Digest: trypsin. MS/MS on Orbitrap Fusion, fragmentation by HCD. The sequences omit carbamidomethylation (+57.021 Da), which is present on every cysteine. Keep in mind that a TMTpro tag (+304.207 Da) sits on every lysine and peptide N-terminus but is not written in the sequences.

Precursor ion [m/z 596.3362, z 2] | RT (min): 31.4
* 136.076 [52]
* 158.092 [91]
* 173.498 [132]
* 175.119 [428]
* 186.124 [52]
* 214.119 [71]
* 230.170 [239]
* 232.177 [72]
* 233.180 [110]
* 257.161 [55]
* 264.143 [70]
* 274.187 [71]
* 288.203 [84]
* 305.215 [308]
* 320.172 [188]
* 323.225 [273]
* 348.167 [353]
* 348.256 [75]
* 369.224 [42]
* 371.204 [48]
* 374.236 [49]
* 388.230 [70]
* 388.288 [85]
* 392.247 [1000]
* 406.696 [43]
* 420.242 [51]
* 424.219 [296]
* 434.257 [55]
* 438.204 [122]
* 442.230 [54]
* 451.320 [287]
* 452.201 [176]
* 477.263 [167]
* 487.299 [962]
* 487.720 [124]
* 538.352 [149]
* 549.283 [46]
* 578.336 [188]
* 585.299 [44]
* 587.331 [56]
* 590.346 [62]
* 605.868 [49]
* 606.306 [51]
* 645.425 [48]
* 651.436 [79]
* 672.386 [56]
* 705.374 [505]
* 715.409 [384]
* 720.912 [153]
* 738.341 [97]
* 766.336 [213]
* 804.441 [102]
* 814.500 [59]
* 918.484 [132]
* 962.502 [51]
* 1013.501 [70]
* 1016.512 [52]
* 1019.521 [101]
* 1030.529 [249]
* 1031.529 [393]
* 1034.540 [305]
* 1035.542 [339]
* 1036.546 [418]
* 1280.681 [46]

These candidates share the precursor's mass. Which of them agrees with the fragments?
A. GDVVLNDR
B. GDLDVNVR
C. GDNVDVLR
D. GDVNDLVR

Best fit: B
Per candidate, the matched b and y ions number 3 for A, 10 for B, 4 for C and 5 for D.

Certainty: confident, 99%
Fragment matches: 487.30 -> y4, 705.37 -> b4, 175.12 -> y1, 715.41 -> y6, 305.22 -> whole tag, 477.26 -> b2, 918.48 -> b6, 804.44 -> b5, 158.09 -> y1-NH3, 274.19 -> y2, 388.23 -> y3, 590.35 -> b3, 587.33 -> prec-H2O²⁺, 257.16 -> y2-NH3, 442.23 -> int LDVN, 371.20 -> y3-NH3, 585.30 -> y5-NH3